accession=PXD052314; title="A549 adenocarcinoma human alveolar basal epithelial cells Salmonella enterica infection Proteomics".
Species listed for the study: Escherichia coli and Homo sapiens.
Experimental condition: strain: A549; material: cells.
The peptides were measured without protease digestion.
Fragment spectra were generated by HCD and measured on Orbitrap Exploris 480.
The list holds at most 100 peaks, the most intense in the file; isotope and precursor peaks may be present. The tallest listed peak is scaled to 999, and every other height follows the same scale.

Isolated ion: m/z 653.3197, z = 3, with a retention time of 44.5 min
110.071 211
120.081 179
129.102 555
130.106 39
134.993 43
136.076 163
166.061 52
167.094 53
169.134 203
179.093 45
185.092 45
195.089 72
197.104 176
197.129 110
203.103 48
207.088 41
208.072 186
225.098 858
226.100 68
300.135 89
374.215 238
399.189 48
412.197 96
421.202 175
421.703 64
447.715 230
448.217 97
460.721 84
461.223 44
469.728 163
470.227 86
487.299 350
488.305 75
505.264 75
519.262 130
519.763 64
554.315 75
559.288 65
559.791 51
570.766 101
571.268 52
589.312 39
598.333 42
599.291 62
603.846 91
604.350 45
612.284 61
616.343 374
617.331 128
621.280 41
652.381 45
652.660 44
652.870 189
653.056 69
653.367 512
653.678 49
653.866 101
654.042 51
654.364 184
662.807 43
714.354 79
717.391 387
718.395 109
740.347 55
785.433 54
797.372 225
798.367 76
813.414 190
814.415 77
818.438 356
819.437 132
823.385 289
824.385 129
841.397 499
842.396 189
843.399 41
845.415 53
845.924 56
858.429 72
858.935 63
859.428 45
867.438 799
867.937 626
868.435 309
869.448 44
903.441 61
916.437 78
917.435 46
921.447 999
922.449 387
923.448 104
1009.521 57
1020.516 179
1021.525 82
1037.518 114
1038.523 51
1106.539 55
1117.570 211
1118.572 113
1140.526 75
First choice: SHPRDFTPVCTTELGRAA [probable]
Modifications: none; Calculated mass: 1956.9476 Da; Matched intensity: 71%; Bond coverage: 10 of 17; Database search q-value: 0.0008; Neutral mass: 1956.937 Da; Stretches of unproven order: S1-H2, P3-F6, G15-A18
Annotation: y4 (374.215), y5 (487.299), y6 (616.343), y7 (717.391), y8 (818.438), y9 (921.447), y10 (1020.516), y11 (1117.570), y11^2+ (559.288), y16^2+ (867.438), b2 (225.098), b6 (740.347), b7 (841.397), b7^2+ (421.202), b8^2+ (469.728), b9 (1037.518), b9^2+ (519.262), b10 (1140.526), b10^2+ (570.766), y6-H2O (598.333), y9-H2O (903.441), y16-H2O^2+ (858.429), b2-H2O (207.088), b7-H2O (823.385), b7-H2O^2+ (412.197), b8-H2O^2+ (460.721), b11-H2O^2+ (612.284), b12-H2O^2+ (662.807), a2 (197.104), a9 (1009.521), internal PV-CO (169.134), internal TT-H2O (185.092), internal PV (197.129), internal TT (203.103), internal PVC (300.135), internal PRDFTP (714.354), immonium H (110.071), immonium F (120.081), b2 iso1 (226.100), b7^2+ iso1 (421.703), b8-H2O^2+ iso1 (461.223), b8^2+ iso1 (470.227), y5 iso1 (488.305), b9^2+ iso1 (519.763), y11^2+ iso1 (559.791), b10^2+ iso1 (571.268), y7 iso1 (718.395), y8 iso1 (819.437), b7-H2O iso1 (824.385), b7 iso1 (842.396), b7 iso2 (843.399), y16-H2O^2+ iso1 (858.935), y16^2+ iso1 (867.937), y16^2+ iso2 (868.435), y9 iso1 (922.449), y9 iso2 (923.448), y10 iso1 (1021.525), b9 iso1 (1038.523), y11 iso1 (1118.572)